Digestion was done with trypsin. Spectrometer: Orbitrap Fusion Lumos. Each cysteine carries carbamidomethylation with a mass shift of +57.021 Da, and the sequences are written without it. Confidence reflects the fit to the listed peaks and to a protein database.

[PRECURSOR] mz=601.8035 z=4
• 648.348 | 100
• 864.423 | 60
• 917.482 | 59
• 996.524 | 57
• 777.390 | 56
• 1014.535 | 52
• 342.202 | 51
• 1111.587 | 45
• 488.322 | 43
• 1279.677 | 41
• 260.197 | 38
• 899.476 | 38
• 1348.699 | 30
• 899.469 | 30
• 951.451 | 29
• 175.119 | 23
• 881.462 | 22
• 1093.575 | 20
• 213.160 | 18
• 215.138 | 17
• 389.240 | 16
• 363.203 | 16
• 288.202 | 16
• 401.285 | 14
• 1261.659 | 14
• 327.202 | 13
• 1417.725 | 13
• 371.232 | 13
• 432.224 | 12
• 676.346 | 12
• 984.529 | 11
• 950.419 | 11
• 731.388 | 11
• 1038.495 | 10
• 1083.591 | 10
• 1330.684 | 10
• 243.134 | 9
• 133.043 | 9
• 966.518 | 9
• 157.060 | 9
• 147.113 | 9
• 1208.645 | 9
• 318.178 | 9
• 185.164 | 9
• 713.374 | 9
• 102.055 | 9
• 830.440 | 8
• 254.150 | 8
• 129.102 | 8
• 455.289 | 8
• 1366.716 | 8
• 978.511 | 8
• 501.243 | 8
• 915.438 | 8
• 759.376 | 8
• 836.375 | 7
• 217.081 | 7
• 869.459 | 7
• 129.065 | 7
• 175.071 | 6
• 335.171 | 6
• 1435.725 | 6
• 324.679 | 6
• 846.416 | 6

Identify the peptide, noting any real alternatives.
1) ELLTHHVSPPPASSSSECSLIR, probability 99%

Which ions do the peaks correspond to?
648.348	y5
864.423	y7
917.482	b8
996.524	b9-H2O
777.390	y6
1014.535	b9
1111.587	b10
488.322	y4
1279.677	b12
899.476	b8-H2O
1348.699	b13-H2O
951.451	y8
175.119	y1
1093.575	b10-H2O
215.138	a2
363.203	internal-PPPA
288.202	y2
401.285	y3
1261.659	b12-H2O
731.388	b6
1038.495	y9
1083.591	a10
243.134	b2
133.043	imm C(cam)
157.060	internal-SS-H2O
1208.645	b11
713.374	b6-H2O
102.055	a1
830.440	b7
1366.716	b13
759.376	y6-H2O
217.081	internal-SE
175.071	internal-SS
1435.725	b14-H2O
324.679	y5²⁺
846.416	y7-H2O

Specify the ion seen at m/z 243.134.
m/z 243.134 corresponds to b2, i.e. the first 2 residues (EL), charge 1+.

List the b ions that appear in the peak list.
b2, b6, b7, b8, b9, b10, b11, b12 and b13.

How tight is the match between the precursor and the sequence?
m/z calculated: 601.8036. Resulting error: -0.2 ppm.

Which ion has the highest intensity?
The ion at m/z 648.348 is y5, corresponding to the last 5 residues (CSLIR), charge 1+.